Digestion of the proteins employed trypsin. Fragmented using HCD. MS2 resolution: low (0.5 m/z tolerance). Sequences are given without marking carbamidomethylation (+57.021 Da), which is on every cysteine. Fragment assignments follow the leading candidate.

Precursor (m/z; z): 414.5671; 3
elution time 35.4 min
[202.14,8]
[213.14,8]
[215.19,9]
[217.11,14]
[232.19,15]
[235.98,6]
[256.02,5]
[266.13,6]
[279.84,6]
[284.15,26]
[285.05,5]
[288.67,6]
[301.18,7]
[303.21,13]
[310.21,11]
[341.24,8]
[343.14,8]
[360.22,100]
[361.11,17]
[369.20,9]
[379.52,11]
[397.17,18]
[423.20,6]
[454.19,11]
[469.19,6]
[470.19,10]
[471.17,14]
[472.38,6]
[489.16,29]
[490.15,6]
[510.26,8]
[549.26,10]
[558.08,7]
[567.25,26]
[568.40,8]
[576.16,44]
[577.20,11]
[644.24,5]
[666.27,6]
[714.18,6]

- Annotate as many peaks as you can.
  232.19: y2 +GR; 303.21: y3 +A; 360.22: y4 +G; 489.16: y5 +E; 576.16: y6 +S; 288.67: y6^2; 423.20: y9^2 +LGV; 397.17: b4; 510.26: b5 +L; 567.25: b6 +G; 666.27: b7 +V; 470.19: b10^2 +SEG; 343.14: y4-NH3; 266.13: b3-H2O; 549.26: b6-H2O; 256.02: a3; 369.20: a4; 284.15: b3 or b6^2; 361.11: y4 isotope; 490.15: y5 isotope; 568.40: b6 isotope; 577.20: y6 isotope

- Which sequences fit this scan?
  - SPVILGVSEGAGR	0.99

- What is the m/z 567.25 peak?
  m/z 567.25 represents b6, namely the first 6 residues (SPVILG), charge 1+.

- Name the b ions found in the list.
  b4, b5, b6, b7 and b10.